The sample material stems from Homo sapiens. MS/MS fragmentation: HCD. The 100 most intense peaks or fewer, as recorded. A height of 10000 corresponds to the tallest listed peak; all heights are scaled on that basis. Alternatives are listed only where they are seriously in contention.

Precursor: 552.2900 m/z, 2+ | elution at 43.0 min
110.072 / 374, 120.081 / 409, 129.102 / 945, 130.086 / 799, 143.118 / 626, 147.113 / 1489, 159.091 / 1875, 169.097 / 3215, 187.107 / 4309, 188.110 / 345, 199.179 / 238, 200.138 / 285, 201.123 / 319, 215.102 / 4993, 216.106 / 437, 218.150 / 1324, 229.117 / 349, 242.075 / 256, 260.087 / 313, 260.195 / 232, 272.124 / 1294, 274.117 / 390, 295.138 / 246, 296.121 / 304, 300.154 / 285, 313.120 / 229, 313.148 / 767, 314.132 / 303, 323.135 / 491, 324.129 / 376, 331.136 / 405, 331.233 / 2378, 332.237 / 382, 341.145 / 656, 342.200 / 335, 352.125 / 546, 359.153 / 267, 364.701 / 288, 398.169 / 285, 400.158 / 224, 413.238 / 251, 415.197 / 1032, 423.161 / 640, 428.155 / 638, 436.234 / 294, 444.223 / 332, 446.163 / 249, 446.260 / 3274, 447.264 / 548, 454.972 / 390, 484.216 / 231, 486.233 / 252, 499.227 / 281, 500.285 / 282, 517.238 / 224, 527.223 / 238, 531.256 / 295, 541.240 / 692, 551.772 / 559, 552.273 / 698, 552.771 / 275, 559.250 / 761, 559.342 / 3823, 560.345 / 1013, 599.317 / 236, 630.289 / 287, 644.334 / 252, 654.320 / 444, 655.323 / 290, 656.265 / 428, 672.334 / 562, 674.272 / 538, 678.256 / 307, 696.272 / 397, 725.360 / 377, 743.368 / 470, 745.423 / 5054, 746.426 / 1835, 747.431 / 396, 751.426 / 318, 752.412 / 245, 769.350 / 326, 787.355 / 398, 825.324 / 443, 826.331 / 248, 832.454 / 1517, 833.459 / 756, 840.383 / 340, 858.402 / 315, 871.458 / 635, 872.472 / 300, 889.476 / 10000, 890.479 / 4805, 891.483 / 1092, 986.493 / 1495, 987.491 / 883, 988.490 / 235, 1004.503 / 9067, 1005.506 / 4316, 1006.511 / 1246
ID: VDGSWLDLAK
Probability: 99%
Alternative assignments: nothing close
Calculated mass: 1102.5659 Da; Mass error: -0.4 ppm; Source protein: Tumor necrosis factor ligand superfamily member 11 (TNFSF11, O14788); Residues: 147-156; Precursor neutral mass: 1102.565 Da
Assignments: 129.10 y1-H2O, 130.09 y1-NH3, 147.11 y1, 159.09 W immonium, 187.11 a2, 188.11 a2 M+1, 200.14 y2-H2O, 201.12 y2-NH3, 215.10 b2, 216.11 b2 M+1, 218.15 y2, 229.12 int(LD), 242.08 int(DGS-H2O), 260.09 int(DGS), 272.12 b3, 274.12 int(SW), 300.15 int(DLA), 331.23 y3, 332.24 y3 M+1, 341.15 b4-H2O, 342.20 int(LDL), 359.15 b4, 364.70 y6-NH3++, 413.24 int(LDLA), 415.20 int(WLD), 436.23 y8-H2O++, 444.22 int(GSWL), 446.16 int(DGSW), 446.26 y4, 447.26 y4 M+1, 527.22 b5-H2O, 559.34 y5, 560.35 y5 M+1, 745.42 y6, 746.43 y6 M+1, 747.43 y6 M+2, 832.45 y7, 833.46 y7 M+1, 871.46 y8-H2O, 889.48 y8, 890.48 y8 M+1, 891.48 y8 M+2, 986.49 y9-H2O, 987.49 y9-H2O M+1, 988.49 y9-H2O M+2, 1004.50 y9, 1005.51 y9 M+1, 1006.51 y9 M+2